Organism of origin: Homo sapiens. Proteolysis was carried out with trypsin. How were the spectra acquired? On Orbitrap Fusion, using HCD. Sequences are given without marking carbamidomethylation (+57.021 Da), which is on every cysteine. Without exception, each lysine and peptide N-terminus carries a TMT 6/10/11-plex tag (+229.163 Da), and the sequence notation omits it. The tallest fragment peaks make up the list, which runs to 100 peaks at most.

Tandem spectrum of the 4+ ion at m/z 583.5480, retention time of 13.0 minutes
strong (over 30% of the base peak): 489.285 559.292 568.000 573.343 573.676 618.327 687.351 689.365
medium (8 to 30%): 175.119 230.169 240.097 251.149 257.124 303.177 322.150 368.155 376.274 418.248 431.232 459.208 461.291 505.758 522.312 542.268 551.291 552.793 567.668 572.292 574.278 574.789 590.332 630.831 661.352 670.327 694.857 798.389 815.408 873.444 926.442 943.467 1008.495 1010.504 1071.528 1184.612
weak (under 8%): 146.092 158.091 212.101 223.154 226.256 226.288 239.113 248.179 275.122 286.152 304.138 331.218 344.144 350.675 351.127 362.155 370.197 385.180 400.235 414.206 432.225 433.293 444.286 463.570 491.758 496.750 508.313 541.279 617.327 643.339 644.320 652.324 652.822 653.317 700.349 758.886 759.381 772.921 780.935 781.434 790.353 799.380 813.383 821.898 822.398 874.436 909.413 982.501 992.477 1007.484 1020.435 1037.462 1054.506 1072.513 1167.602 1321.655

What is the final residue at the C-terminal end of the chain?
Arginine, i.e. R.

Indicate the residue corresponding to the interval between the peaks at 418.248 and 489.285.
Gap 71.037: alanine (A), residue mass 71.037.

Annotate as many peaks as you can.
y1-NH3 at 158.091, y1 at 175.119, internal-HL-CO at 223.154, cleaved tag at 230.169, internal-HL at 251.149, internal-QQ at 257.124, internal-HH at 275.122, y2-NH3 at 286.152, y2 at 303.177, internal-PSH-H2O at 304.138, internal-PSH at 322.150, b1 at 331.218, internal-SHH-H2O at 344.144, internal-SHH at 362.155, internal-QQQ at 385.180, b2-H2O at 400.235, y3-NH3 at 414.206, b2 at 418.248, y3 at 431.232, internal-PSHH at 459.208, a3 at 461.291, b11+++ at 463.570, b3 at 489.285, b8-H2O++ at 496.750, b8++ at 505.758, y4-H2O at 541.279, y4-NH3 at 542.268, y4 at 559.292, internal-PSHHL at 572.292, b9++ at 574.278, a4 at 590.332, b4 at 618.327, b10++ at 630.831, y10-NH3++ at 652.822, y5-NH3 at 670.327, y5 at 687.351, b5 at 689.365, b11++ at 694.857, internal-PSHHLQ at 700.349, b12++ at 758.886, b12++ 13C at 759.381, y6-NH3 at 798.389, y6 at 815.408, y13++ at 821.898, y13++ 13C at 822.398, b7 at 873.444, y7-NH3 at 926.442, y7 at 943.467, y17-NH3++ at 992.477, b8 at 1010.504, y8-NH3 at 1054.506, y8 at 1071.528, y9 at 1184.612, y10 at 1321.655

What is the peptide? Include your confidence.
{"TSAEAPSHHLQQQQQQQR": 0.99}

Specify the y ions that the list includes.
y1, y2, y3, y4, y5, y6, y7, y8, y9, y10 and y13.

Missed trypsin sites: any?
The peptide contains none.